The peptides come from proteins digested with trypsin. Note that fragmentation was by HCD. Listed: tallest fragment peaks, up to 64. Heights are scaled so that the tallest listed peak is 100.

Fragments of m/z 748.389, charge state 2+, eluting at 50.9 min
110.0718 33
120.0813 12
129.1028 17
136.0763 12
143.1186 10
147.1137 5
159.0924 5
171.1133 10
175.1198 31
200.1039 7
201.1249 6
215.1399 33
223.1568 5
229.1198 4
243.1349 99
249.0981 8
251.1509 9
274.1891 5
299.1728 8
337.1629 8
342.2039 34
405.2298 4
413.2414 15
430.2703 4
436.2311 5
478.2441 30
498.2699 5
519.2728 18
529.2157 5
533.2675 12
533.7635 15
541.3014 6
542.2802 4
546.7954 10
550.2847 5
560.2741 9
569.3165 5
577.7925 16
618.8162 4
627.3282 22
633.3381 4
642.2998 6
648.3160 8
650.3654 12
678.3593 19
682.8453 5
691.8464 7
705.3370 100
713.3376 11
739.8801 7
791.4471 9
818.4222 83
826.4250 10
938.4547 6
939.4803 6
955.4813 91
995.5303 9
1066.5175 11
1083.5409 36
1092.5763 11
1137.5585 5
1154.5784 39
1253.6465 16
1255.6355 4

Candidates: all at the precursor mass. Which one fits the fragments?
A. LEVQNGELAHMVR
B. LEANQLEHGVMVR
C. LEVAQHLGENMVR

Pick C, LEVAQHLGENMVR.

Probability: 0.99
Peak annotations: 705.3370 is y6 | 243.1349 is b2 | 955.4813 is y8 | 818.4222 is y7 | 1154.5784 is y10 | 1083.5409 is y9 | 342.2039 is b3 | 110.0718 is immonium H | 215.1399 is a2 | 175.1198 is y1 | 478.2441 is y8(2+) | 627.3282 is y11(2+) | 678.3593 is b6 | 519.2728 is y4 | 1253.6465 is y11 | 577.7925 is y10(2+) | 413.2414 is b4 | 533.7635 is y9-NH3(2+) | 650.3654 is a6 | 533.2675 is y9-H2O(2+) | 1066.5175 is y9-NH3 | 143.1186 is int(VA-CO) | 171.1133 is int(VA) | 791.4471 is b7 | 251.1509 is int(HL) | 648.3160 is y5 | 337.1629 is int(AQH) | 299.1728 is int(VAQ) | 739.8801 is precursor-NH3(2+) | 200.1039 is int(AQ) | 691.8464 is y12(2+) | 938.4547 is y8-NH3 | 541.3014 is b5 | 201.1249 is int(EV-CO) | 1137.5585 is y10-NH3 | 436.2311 is int(VAQH) | 274.1891 is y2 | 223.1568 is int(HL-CO) | 682.8453 is y12-H2O(2+) | 618.8162 is y11-NH3(2+) | 229.1198 is int(EV) | 405.2298 is y3